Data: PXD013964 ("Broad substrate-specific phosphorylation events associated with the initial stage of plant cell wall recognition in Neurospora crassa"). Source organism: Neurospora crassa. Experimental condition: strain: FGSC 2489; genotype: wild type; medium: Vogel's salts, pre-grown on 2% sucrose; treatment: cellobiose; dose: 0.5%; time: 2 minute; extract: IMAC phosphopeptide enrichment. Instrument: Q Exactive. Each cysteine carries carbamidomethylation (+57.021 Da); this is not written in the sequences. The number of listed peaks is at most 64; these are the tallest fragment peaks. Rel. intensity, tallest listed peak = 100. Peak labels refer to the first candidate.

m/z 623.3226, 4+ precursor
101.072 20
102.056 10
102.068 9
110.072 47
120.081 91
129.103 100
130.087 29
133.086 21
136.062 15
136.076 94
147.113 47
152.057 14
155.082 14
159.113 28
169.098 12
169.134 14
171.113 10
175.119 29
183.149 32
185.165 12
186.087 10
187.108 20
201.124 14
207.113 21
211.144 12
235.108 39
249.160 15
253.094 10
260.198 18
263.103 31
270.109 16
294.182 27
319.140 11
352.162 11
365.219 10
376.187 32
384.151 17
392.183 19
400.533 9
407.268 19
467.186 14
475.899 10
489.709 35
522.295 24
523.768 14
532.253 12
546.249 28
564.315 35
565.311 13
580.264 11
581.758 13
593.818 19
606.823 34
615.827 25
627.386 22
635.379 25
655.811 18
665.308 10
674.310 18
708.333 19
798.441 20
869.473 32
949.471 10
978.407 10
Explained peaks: 129.103: y1-18; 136.076: immonium Y; 120.081: immonium F; 110.072: immonium H; 147.113: y1; 869.473: y7; 376.187: int LDF; 130.087: y1-17; 294.182: int PPV; 615.827: b11-98(2+); 635.379: y5; 522.295: y4; 187.108: a2; 101.072: immonium Q; 798.441: y6; 392.183: int YLD; 407.268: y3; 708.333: b6; 655.811: b11-18(2+); 260.198: y2; 467.186: b4; 565.311: b10-98(2+); 352.162: b3; 580.264: b5; 365.219: int PPVA; 475.899: b12(3+)
Putative peptide: VDHDLQKT(+79.97)PITPPVAYLDFLK
How sure: 70%
Alternative assignments: VDHDLQKTPIT(+79.97)PPVAYLDFLK (25%)